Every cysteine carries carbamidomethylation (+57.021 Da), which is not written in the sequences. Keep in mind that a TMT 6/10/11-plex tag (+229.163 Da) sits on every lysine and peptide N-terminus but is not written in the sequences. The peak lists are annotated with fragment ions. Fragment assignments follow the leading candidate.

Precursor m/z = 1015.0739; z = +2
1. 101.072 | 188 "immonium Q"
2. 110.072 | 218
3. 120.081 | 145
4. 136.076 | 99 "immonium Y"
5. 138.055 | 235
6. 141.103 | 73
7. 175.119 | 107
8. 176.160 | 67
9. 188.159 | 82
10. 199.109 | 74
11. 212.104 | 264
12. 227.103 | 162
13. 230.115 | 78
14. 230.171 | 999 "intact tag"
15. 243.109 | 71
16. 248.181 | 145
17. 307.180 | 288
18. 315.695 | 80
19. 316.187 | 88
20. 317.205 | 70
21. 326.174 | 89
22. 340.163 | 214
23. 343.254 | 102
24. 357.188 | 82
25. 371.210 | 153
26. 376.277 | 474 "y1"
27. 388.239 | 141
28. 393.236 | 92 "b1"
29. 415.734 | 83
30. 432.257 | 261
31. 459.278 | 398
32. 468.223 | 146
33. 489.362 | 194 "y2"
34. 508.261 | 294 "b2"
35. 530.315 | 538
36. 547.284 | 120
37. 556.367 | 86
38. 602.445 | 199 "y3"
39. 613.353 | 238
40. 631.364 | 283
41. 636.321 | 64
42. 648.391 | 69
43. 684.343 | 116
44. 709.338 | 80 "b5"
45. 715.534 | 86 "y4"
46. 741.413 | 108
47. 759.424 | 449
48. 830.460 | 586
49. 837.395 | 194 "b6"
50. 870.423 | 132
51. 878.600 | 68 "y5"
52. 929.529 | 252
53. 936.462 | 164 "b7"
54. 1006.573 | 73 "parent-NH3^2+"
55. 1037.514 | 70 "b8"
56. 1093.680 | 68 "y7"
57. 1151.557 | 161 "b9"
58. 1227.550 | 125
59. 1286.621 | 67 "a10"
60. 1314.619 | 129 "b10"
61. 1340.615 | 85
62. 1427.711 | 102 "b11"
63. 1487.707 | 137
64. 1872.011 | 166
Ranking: {"YDGGSQVTNYILLK": "99%"}
Mods: only the fixed ones
Molecular formula: C87[13C]8H151N19[15N]2O27
Mass error: +1.7 ppm
Bond coverage: 11 of 13
Protein: Titin (TTN, Q8WZ42)
Order not shown by the fragments: G3-S5

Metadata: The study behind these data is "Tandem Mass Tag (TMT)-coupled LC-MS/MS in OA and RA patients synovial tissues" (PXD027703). Derived from Homo sapiens. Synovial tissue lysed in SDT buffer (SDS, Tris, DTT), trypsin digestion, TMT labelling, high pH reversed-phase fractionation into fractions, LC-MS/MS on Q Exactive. Conditions of this sample: run type: fraction series; material: synovial tissue; mixed groups: rheumatoid arthritis pools and osteoarthritis pools; extract: high pH reversed-phase peptide fraction. The peptides result from digestion with trypsin. Fragmentation was carried out by HCD, with Q Exactive as the instrument.